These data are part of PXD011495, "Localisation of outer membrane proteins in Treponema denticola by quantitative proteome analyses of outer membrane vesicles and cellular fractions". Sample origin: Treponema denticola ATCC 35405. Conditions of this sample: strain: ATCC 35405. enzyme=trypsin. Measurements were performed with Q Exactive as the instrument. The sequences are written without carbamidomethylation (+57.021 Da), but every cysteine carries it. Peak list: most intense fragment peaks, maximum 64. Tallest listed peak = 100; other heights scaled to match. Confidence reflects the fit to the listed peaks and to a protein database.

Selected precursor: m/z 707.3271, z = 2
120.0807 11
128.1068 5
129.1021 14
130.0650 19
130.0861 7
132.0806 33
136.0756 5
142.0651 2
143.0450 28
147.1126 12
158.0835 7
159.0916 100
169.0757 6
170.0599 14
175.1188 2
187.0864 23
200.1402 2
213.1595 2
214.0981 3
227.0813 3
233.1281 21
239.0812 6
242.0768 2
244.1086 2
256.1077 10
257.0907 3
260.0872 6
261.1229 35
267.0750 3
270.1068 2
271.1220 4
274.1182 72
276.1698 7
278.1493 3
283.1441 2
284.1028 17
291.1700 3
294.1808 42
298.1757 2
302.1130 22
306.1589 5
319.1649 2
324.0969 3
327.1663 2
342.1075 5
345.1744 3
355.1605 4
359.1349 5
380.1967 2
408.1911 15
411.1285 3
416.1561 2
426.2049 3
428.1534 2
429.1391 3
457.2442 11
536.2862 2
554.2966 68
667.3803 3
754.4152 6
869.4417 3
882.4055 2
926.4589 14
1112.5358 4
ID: DWWGDSLPYFK
Certainty: 0.95
Molecular formula: C70H88N14O18
Mass error: -0.3 ppm
Intensity explained: 69%
Protein: Oligopeptide/dipeptide ABC transporter, periplasmic peptide-binding protein, putative (TDE_0985, Q73P15)
Residues: 277-287
Peak identities: y1 at 147.1126 | y2 at 294.1808 | y3 at 457.2442 | y4 at 554.2966 | y5 at 667.3803 | y6 at 754.4152 | y7 at 869.4417 | y8 at 926.4589 | y9 at 1112.5358 | b2 at 302.1130 | y1-H2O at 129.1021 | y1-NH3 at 130.0861 | y2-H2O at 276.1698 | y4-H2O at 536.2862 | b2-H2O at 284.1028 | a2 at 274.1182 | internal PY-CO at 233.1281 | internal GDS-H2O at 242.0768 | internal WG at 244.1086 | internal GDS at 260.0872 | internal PY at 261.1229 | internal SLP at 298.1757 | internal WGD at 359.1349 | internal PYF at 408.1911 | Imm-F at 120.0807 | Imm-Y at 136.0756 | Imm-W at 159.0916